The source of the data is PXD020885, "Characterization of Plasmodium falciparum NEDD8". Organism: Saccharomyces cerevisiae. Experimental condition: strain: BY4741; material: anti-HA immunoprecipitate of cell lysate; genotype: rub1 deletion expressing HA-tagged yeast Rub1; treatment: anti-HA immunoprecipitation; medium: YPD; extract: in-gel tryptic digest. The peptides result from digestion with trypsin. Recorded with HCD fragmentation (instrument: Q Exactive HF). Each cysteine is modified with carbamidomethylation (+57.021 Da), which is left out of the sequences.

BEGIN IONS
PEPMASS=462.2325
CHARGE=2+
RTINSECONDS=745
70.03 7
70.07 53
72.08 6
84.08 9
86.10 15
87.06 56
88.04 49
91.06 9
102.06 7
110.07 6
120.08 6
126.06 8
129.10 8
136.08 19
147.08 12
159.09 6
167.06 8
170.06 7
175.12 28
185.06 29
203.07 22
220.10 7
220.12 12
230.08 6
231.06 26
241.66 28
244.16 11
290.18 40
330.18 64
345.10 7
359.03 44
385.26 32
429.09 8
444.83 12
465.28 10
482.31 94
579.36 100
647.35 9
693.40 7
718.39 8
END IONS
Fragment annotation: 175.12 y(1)+ +R | 385.26 y(3)+ +PI | 482.31 y(4)+ +P | 241.66 y(4)++ | 579.36 y(5)+ +P | 290.18 y(5)++ | 693.40 y(6)+ +N | 231.06 b(2)+ +DD | 345.10 b(3)+ +N | 465.28 y(4)-NH3+ | 88.04 a(1)+ | 203.07 a(2)+ | 230.08 DN internal | 70.07 immonium P | 86.10 immonium L/I | 87.06 immonium N
Sequence: DDNPPPIR - almost certain, 99%
PTMs: none
Molecular formula: C39H62N12O14
Calculated mass: 922.4508 Da
Backbone bonds with an ion: 5 of 7
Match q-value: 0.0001
Protein match: Serine/arginine (SR)-type shuttling mRNA binding protein NPL3 (NPL3, Q01560)
Observed mass: 922.450 Da